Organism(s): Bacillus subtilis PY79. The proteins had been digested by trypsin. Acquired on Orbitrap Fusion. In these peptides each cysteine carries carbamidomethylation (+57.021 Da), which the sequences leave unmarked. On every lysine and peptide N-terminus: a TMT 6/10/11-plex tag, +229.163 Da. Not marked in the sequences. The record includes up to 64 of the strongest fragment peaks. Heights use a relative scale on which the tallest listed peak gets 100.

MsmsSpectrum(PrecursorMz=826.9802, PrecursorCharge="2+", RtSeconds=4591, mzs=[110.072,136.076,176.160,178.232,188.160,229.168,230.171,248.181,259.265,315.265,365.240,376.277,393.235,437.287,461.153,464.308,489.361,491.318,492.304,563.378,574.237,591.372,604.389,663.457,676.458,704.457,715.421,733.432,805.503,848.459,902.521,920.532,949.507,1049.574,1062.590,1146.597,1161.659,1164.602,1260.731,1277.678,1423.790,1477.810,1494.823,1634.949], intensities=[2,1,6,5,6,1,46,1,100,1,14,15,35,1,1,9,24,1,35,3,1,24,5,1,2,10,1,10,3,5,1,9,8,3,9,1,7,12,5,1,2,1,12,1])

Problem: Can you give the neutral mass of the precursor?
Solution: 1651.946 Da. Working: subtract the proton mass 1.00728 from the m/z, then multiply by 2.

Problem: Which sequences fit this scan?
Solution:
- YVVLTDEDLK - 99%

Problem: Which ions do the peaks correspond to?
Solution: whole tag at 230.171 | b1 at 393.235 | b2 at 492.304 | b3 at 591.372 | y2 at 489.361 | y1 at 376.277 | a1 at 365.240 | b8 at 1164.602 | y4 at 733.432 | b4 at 704.457 | a2 at 464.308 | y7 at 1062.590 | b6 at 920.532 | y6 at 949.507 | y8 at 1161.659 | y9 at 1260.731 | y3 at 604.389 | y5 at 848.459 | a3 at 563.378 | b7 at 1049.574 | b5 at 805.503 | a4 at 676.458 | internal TDED at 461.153 | y4-H2O at 715.421 | immonium Y at 136.076 | b6-H2O at 902.521 | b9 at 1277.678 | b8-H2O at 1146.597

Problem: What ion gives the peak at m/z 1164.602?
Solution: Assignment for m/z 1164.602: b8, i.e. the first 8 residues (YVVLTDED), charge 1+.

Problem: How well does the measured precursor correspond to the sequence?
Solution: The theoretical m/z is 826.9792, which gives an error of +1.2 ppm.